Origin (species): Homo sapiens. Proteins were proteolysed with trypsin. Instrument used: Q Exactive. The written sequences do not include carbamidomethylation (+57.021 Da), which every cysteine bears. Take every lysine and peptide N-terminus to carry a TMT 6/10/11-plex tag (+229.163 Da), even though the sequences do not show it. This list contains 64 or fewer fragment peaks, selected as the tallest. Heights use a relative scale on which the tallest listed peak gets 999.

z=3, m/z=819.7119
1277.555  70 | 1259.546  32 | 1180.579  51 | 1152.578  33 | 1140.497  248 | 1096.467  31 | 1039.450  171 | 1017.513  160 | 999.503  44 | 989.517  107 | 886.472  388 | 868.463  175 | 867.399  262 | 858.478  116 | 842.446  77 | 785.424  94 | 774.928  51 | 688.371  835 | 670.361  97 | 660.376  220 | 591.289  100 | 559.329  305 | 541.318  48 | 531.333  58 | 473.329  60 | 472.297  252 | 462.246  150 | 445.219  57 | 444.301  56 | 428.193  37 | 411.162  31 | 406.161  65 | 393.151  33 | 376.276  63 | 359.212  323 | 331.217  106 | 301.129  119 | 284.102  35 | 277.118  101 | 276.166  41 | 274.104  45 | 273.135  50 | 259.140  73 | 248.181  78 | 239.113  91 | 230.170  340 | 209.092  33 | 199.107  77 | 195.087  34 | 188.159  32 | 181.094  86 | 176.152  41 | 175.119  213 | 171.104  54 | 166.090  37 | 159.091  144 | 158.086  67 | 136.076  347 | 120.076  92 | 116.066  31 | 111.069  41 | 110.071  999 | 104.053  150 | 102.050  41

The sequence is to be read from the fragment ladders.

Neutral precursor mass: 2456.114 Da, from m/z 819.7119 at charge 3+.

With water plus a proton (19.018) as the starting point, the y ladder from the C-terminus reads:
y1 175.119: +156.101 = R
y2 276.166: +101.047 = T
y3 462.246: +186.080 = W
y4 591.289: +129.043 = E
y6 867.399: +276.110 = possibly E + F
y8 1039.450: +172.051 = possibly D + G
y9 1140.497: +101.047 = T
y10 1277.555: +137.058 = H
Final y -> MH+: 1179.57 = a gap, left open

The b series goes from the N-terminus, and its starting value is a proton (1.007):
b1 359.212: +358.205 = E with the terminal +229.16
b2 472.297: +113.085 = L/I
b3 559.329: +87.032 = S
b4 688.371: +129.042 = E
b5 785.424: +97.053 = P
b6 886.472: +101.048 = T
b7 1017.513: +131.041 = M
b8 1180.579: +163.066 = Y

What the steps support is ELSEPTMYHT(172.051 Da)(276.110 Da)EWTR; they leave the rest open. L is written for L/I.

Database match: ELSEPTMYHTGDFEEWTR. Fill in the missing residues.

172.051 Da is GD, whose residues add up to 172.048.
276.110 Da is FE, whose residues add up to 276.111.
Whole peptide: calculated 2456.116 Da, measured 2456.114.

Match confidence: 99%
Ion assignments: 104.053 (immonium M); 110.071 (immonium H); 136.076 (immonium Y); 159.091 (immonium W); 175.119 (y1); 199.107 (internal-PT); 230.170 (cleaved tag); 239.113 (internal-HT); 259.140 (y2-NH3); 273.135 (internal-YH-CO); 274.104 (internal-TGD); 276.166 (y2); 277.118 (internal-FE); 301.129 (internal-YH); 331.217 (a1); 359.212 (b1); 406.161 (internal-FEE); 411.162 (internal-HTGD); 444.301 (a2); 445.219 (y3-NH3); 462.246 (y3); 472.297 (b2); 531.333 (a3); 541.318 (b3-H2O); 559.329 (b3); 591.289 (y4); 660.376 (a4); 670.361 (b4-H2O); 688.371 (b4); 785.424 (b5); 858.478 (a6); 867.399 (y6); 868.463 (b6-H2O); 886.472 (b6); 989.517 (a7); 999.503 (b7-H2O); 1017.513 (b7); 1039.450 (y8); 1140.497 (y9); 1152.578 (a8); 1180.579 (b8); 1259.546 (y10-H2O); 1277.555 (y10)